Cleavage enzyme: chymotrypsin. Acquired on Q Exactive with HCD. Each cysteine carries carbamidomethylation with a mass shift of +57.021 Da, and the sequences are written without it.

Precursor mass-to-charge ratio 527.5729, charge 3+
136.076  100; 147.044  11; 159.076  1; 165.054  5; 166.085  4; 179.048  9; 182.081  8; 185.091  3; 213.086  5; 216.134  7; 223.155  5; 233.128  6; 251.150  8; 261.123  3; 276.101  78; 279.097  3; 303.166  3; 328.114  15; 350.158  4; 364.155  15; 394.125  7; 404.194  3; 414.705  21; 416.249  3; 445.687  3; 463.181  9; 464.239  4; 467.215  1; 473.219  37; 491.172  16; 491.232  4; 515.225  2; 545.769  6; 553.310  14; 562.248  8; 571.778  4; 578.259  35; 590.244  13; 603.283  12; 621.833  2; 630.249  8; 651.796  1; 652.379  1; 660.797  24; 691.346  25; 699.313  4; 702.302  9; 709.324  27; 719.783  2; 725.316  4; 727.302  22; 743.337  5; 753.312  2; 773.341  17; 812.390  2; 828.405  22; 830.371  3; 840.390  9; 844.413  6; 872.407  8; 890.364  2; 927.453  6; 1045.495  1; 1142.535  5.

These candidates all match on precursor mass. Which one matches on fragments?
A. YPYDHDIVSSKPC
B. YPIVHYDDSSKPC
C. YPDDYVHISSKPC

Final answer: C, YPDDYVHISSKPC. b and y ions matched in the spectrum: 8 for A, 8 for B and 18 for C.

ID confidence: almost certain, 99%
Ion assignments:
179.05: y1
276.10: y2
404.19: y3
491.23: y4
578.26: y5
691.35: y6
828.41: y7
414.71: y7++
464.24: y8++
545.77: y9++
603.28: y10++
660.80: y11++
709.32: y12++
261.12: b2
491.17: b4
753.31: b6
890.36: b7
445.69: b7++
473.22: y4-H2O
651.80: y11-H2O++
233.13: a2
463.18: a4
725.32: a6
185.09: internal-PD-CO
213.09: internal-PD
216.13: internal-SK
223.16: internal-HI-CO
251.15: internal-HI
279.10: internal-DY
303.17: internal-SSK
328.11: internal-PDD
394.13: internal-DDY
416.25: internal-ISSK
515.23: internal-DYVH
590.24: internal-PDDYV
727.30: internal-PDDYVH
136.08: Y immonium